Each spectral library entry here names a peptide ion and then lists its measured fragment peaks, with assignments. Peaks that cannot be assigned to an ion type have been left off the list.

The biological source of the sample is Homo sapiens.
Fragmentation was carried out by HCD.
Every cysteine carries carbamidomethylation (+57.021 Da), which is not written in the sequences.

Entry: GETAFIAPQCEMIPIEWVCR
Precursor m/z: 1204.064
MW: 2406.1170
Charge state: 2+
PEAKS
175.118:42 = y_1
183.147:32 = internal IP-CO
187.070:33 = b_2
211.143:43 = internal IP
219.110:27 = internal AF
226.117:125 = internal PQ
231.095:29 = internal ET
233.164:30 = internal FI-CO
261.158:30 = internal FI
270.107:111 = b_3-H2O
288.118:44 = b_3
302.151:26 = internal TAF-H2O
320.158:45 = internal TAF
332.193:34 = internal AFI
335.146:50 = y_2
341.143:52 = b_4-H2O
359.154:26 = b_4
386.148:38 = internal PQC
421.119:26 = internal CEM
434.216:55 = y_3
488.211:110 = b_5-H2O
506.223:146 = b_5
601.292:47 = b_6-H2O
619.309:43 = b_6
620.295:158 = y_4
646.227:43 = internal PQCEM
672.328:41 = b_7-H2O
749.331:101 = y_5
859.394:151 = y_13²⁺
894.922:40 = y_14²⁺
959.473:999 = y_7
1072.560:55 = y_8
1492.654:38 = y_11
1717.781:392 = y_13
1788.821:112 = y_14
1789.826:141 = y_14 M+1
$$$$
Probability correct: 99%